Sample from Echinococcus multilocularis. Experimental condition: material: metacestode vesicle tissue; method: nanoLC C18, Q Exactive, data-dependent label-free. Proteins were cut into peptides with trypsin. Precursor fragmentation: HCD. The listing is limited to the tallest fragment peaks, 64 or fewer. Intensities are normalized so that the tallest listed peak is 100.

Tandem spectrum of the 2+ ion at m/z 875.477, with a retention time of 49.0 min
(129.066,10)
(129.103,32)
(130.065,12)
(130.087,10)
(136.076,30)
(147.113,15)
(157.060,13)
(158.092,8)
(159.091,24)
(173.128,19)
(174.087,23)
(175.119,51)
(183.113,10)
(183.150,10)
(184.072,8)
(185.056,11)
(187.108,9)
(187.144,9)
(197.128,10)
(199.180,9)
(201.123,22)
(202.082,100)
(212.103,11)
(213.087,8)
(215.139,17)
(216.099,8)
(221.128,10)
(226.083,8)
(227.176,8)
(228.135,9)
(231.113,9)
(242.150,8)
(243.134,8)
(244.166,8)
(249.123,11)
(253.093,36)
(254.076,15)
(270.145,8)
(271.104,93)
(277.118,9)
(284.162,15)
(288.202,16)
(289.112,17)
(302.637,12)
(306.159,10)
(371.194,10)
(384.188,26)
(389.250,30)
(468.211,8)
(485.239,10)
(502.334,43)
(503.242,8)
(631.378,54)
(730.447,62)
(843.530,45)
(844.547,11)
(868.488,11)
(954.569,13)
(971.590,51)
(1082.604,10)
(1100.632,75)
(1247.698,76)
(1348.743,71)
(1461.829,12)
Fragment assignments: 175.119 is y(1); 288.202 is y(2); 389.250 is y(3); 502.334 is y(4); 631.378 is y(5); 730.447 is y(6); 843.530 is y(7); 971.590 is y(8); 1100.632 is y(9); 1247.698 is y(10); 1348.743 is y(11); 1461.829 is y(12); 202.082 is b(2); 289.112 is b(3); 503.242 is b(5); 158.092 is y(1)-17; 954.569 is y(8)-17; 184.072 is b(2)-18; 185.056 is b(2)-17; 271.104 is b(3)-18; 384.188 is b(4)-18; 485.239 is b(5)-18; 174.087 is a(2); 173.128 is SL-28 internal; 183.113 is SL-18 internal; 187.144 is LT-28 internal; 197.128 is LT-18 internal; 201.123 is SL internal; 215.139 is LT internal; 221.128 is TF-28 internal; 231.113 is TF-18 internal; 242.150 is QL internal; 243.134 is EL internal; 249.123 is TF internal; 277.118 is FE internal; 371.194 is EQL internal
What it could be:
- NSSLTFEQLVELTIR - 99%
Mods: none
Calculated mass: 1748.9309 Da
Bonds covered: 13 of 14
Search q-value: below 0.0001